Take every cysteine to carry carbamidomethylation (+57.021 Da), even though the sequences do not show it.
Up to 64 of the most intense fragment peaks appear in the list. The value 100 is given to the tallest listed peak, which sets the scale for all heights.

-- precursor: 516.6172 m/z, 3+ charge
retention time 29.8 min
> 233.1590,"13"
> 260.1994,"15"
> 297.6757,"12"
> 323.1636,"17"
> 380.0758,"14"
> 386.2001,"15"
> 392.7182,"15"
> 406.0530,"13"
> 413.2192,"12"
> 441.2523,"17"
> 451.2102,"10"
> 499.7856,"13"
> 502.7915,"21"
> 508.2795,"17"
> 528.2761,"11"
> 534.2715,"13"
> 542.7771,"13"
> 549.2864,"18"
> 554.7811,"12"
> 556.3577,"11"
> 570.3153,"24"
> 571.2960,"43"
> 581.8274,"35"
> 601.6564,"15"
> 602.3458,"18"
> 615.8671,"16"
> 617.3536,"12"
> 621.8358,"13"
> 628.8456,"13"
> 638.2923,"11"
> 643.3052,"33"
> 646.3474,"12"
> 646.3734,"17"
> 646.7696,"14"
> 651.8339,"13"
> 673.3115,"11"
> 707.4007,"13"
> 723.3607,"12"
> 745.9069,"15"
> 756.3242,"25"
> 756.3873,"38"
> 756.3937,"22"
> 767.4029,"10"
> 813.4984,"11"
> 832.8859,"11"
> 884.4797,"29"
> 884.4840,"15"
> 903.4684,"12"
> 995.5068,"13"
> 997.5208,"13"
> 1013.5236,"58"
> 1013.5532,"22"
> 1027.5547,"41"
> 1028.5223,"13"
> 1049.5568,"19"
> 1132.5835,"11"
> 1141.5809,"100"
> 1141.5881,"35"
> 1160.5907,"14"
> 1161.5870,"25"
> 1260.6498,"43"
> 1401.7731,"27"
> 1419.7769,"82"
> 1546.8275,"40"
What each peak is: 260.1994 is y2+ +LK, 1049.5568 is y8+, 581.8274 is y9++ +L, 1419.7769 is y11+ +EK, 745.9069 is y12++ +A, 386.2001 is b4+, 392.7182 is b7++ +LRE, 1141.5881 is b10+ +ELD, 571.2960 is b10++, 617.3536 is y5-H2O+, 1401.7731 is y11-H2O+, 767.4029 is b7-NH3+, 528.2761 is internal-LREE
Likeliest peptide: GAEKLREELDFLK (confidence 99%)
Mass error: -3.7 ppm
Share of listed intensity explained: 25%
Bonds covered: 7 of 12
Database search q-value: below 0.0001
Protein: Transcription elongation factor GreA (greA, P0A6W7)
Protein's organism: Escherichia coli
Order not fixed by the main ion series: E3-K4, R6-E7, E8-D10, L12-K13

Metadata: Species listed for the study: Saccharomyces cerevisiae and Escherichia coli str. K-12 substr. W3110. Recorded for this sample: extract: newly synthesised protein eluate (amino acid-blocked streptavidin beads). The proteins had been digested by trypsin. Mass spectrometer: Bruker Daltonics timsTOF series.